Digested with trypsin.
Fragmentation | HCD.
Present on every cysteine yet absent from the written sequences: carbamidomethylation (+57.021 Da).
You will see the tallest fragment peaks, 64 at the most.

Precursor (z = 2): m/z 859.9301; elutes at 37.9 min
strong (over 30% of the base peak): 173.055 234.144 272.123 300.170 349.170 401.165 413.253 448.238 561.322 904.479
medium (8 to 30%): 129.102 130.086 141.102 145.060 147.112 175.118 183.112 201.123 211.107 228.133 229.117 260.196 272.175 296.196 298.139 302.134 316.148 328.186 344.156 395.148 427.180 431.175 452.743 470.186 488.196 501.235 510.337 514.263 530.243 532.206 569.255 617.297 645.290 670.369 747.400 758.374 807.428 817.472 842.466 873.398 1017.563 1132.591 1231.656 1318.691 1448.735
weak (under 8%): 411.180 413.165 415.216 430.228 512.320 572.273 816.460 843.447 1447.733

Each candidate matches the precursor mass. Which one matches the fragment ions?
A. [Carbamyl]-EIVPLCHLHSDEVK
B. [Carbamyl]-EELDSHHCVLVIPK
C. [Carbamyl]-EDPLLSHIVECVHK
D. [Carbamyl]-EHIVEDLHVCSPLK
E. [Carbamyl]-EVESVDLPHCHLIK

E
Matched b and y ions stand at 2 for A, 2 for B, 2 for C, 3 for D and 16 for E.

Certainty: confident
Fragment matches:
- y1-18, 129.102
- y1-17, 130.086
- a1, 145.060
- y1, 147.112
- b1, 173.055
- y2, 260.196
- b2, 272.123
- internal VES-18, 298.139
- internal SVD, 302.134
- internal VES, 316.148
- internal VDL, 328.186
- internal PHC, 395.148
- b3, 401.165
- internal CHL, 411.180
- internal VESV, 415.216
- internal ESVD, 431.175
- y7^2+, 452.743
- b4-18, 470.186
- b4, 488.196
- y4, 510.337
- internal PHCH, 532.206
- b5-18, 569.255
- internal PHCHL, 645.290
- y5, 670.369
- internal PHCHLI, 758.374
- y6, 807.428
- y7, 904.479
- y8, 1017.563
- y9, 1132.591
- y10, 1231.656
- y11, 1318.691
- y12, 1447.733
- y12 M+1, 1448.735